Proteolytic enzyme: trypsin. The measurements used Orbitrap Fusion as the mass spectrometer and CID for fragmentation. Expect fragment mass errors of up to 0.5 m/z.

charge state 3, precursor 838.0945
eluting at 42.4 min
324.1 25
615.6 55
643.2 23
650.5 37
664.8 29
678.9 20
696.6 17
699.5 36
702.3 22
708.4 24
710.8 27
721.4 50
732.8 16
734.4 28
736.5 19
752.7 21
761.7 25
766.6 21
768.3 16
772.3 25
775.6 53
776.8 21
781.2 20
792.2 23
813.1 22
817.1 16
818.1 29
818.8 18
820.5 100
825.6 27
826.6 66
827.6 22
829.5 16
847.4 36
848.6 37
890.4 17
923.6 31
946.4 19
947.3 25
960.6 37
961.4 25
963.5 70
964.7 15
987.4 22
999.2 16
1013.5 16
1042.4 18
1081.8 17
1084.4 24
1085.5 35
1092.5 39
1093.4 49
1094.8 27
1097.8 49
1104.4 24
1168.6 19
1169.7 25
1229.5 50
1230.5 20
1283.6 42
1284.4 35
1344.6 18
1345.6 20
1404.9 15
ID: AMDRIFILHADHEQNASTSTVR - near certain
Modified residues: none
Intensity explained: 44%
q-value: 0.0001
Precursor neutral mass: 2511.262 Da
Peaks accounted for: 963.5 y(9) | 615.6 y(11)++ | 775.6 b(13)++ | 721.4 y(7) | 1229.5 y(11) | 1097.8 b(9) or y(19)++ | 1283.6 b(11) | 1092.5 y(10) | 650.5 y(6) | 960.6 b(8) | 847.4 b(7) | 1284.4 b(11) 13C | 734.4 b(6) | 710.8 b(12)++ | 1169.7 b(21)++ | 708.4 y(13)++ | 766.6 b(13)-H2O++ | 1230.5 y(11) 13C | 946.4 y(9)-NH3 | 1168.6 b(10) | 1344.6 y(12) | 890.4 y(16)++ | 732.8 y(19)+++ | 829.5 b(7)-H2O | 964.7 y(9) 13C